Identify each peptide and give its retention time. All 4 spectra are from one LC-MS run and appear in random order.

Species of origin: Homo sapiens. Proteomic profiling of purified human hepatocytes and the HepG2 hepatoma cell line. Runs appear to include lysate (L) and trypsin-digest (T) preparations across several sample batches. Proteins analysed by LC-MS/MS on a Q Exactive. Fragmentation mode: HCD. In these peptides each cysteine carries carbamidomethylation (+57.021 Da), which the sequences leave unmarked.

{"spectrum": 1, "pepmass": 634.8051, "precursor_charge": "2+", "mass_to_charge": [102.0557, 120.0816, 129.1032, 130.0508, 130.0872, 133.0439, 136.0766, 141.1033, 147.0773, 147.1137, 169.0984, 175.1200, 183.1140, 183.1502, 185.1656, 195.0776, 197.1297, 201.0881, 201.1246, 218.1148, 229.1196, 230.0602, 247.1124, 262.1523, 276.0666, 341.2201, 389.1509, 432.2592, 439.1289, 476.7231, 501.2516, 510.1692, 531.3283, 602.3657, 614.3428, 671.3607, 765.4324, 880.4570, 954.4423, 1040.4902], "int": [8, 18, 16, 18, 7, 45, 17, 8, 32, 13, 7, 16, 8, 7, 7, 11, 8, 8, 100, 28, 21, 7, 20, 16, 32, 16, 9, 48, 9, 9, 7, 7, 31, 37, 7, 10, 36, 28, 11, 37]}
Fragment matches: y1 175.1200; y2 262.1523; y4 432.2592; y5 531.3283; y6 602.3657; y7 765.4324; y8 880.4570; y9 1040.4902; b2 229.1196; b3 389.1509; a2 201.1246; int(CD) 276.0666; int(AVGL) 341.2201; int(CDY) 439.1289; int(CDYA) 510.1692; C(cam) immonium 133.0439; Y immonium 136.0766
Peptide: DICDYAVGLSR (confidence 0.99)
RT: 107.8 min

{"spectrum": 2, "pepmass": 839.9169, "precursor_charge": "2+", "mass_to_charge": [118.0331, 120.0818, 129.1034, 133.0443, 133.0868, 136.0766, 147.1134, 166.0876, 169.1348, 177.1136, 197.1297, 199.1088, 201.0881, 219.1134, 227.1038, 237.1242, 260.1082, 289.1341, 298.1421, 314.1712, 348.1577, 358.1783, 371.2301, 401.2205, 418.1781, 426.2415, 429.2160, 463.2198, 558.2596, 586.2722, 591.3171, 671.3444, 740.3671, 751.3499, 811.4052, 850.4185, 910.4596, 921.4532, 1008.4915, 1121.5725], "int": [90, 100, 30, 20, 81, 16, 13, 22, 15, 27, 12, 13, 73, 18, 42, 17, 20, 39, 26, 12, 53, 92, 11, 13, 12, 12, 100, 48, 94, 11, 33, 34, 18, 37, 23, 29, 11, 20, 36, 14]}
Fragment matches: y1 166.0876; y2 237.1242; y4 463.2198; y5 591.3171; y6 751.3499; y7 850.4185; y8 921.4532; y9 1008.4915; y10 1121.5725; b3 358.1783; b4 429.2160; b5 558.2596; b6 671.3444; y2-H2O 219.1134; y3-H2O 348.1577; b7-H2O 740.3671; b8-H2O 811.4052; a4 401.2205; int(PE-CO) 199.1088; int(AE) 201.0881; int(PE) 227.1038; int(VC) 260.1082; int(CK) 289.1341; int(PEA) 298.1421; int(AEL) 314.1712; int(LSAV) 371.2301; int(SAVC) 418.1781; F immonium 120.0818; C(cam) immonium 133.0443
Peptide: [-17.0265]-QVFAELSAVCKPEAF (confidence 0.99)
RT: 207.6 min

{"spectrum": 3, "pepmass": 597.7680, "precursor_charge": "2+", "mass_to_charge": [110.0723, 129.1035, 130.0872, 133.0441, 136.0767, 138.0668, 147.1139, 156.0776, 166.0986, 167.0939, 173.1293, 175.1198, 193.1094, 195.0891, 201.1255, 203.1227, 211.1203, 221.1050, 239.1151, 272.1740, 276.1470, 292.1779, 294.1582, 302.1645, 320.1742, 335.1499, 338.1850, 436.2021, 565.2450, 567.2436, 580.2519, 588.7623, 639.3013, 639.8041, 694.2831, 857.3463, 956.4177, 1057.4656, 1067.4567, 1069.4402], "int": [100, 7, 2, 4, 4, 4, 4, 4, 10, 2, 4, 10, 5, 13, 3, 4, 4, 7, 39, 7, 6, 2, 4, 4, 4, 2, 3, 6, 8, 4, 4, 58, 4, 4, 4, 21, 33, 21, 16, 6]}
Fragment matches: y1 175.1198; y2 335.1499; y3 436.2021; y4 565.2450; y5 694.2831; y6 857.3463; y7 956.4177; y8 1057.4656; b2 239.1151; b3 338.1850; b2-H2O 221.1050; b3-H2O 320.1742; a2 211.1203; p-H2O(2+) 588.7623; int(TV-CO) 173.1293; int(TV) 201.1255; H immonium 110.0723; C(cam) immonium 133.0441; Y immonium 136.0767
Peptide: HTVYEETCR (confidence 0.99)
RT: 19.8 min

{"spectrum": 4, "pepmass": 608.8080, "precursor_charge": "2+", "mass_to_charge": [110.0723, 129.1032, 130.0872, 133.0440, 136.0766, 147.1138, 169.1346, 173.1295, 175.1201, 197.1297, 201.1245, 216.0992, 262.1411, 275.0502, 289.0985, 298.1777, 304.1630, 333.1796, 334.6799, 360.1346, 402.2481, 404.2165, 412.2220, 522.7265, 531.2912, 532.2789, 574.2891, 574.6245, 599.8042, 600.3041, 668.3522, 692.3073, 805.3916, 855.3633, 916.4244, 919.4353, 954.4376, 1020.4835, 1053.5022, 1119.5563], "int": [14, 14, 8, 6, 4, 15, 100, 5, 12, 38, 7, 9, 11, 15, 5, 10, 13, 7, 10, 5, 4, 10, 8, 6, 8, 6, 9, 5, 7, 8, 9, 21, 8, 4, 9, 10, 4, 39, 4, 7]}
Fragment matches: y1 147.1138; y2 262.1411; y3 333.1796; y4 404.2165; y5 532.2789; y6 692.3073; y7 805.3916; y8 919.4353; y9 1020.4835; y10 1119.5563; b2 197.1297; b3 298.1777; b4 412.2220; y1-H2O 129.1032; y1-NH3 130.0872; a2 169.1346; p-H2O(2+) 599.8042; int(VT-CO) 173.1295; int(VT) 201.1245; int(TN) 216.0992; int(CQ) 289.0985; int(CQA) 360.1346; C(cam) immonium 133.0440; p-H2O(2+)+i 600.3041
Peptide: PVTNICQAADK (confidence 0.99)
RT: 38.5 min